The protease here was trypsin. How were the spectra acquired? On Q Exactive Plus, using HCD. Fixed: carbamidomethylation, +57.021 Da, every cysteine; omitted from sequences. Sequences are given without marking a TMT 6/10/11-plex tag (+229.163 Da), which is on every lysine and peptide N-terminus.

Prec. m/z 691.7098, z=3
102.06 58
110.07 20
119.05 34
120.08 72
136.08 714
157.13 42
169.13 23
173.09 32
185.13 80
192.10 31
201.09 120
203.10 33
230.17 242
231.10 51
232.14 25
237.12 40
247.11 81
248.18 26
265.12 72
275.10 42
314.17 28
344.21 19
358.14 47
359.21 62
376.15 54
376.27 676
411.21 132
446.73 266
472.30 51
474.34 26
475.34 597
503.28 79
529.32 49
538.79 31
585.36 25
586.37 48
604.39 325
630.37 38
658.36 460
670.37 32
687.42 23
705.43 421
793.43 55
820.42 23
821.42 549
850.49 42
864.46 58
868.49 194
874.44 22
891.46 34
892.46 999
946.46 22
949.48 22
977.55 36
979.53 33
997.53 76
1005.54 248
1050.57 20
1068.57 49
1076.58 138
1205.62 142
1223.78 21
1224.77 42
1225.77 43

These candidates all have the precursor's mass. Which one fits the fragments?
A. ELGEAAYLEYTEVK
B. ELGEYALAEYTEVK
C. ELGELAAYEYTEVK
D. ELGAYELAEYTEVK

(B)
Matching the b and y ions to the spectrum gives 12 for A, 16 for B, 12 for C and 14 for D.

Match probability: 99%
Assigned peaks:
102.06 → E immonium
136.08 → Y immonium
157.13 → int(AL-CO)
173.09 → int(AE-CO)
185.13 → int(AL)
201.09 → int(AE)
203.10 → int(TE-CO)
230.17 → intact tag
231.10 → int(TE)
237.12 → int(YT-CO)
247.11 → int(YT-H2O)
265.12 → int(YT)
314.17 → int(LAE)
344.21 → y4-H2O++
359.21 → b1
376.27 → y1
472.30 → b2
475.34 → y2
529.32 → b3
586.37 → y3-H2O
604.39 → y3
658.36 → b4
687.42 → y4-H2O
705.43 → y4
793.43 → a5
821.42 → b5
850.49 → y5-H2O
864.46 → a6
868.49 → y5
892.46 → b6
977.55 → a7
979.53 → y6-H2O
997.53 → y6
1005.54 → b7
1050.57 → y7-H2O
1068.57 → y7
1076.58 → b8
1205.62 → b9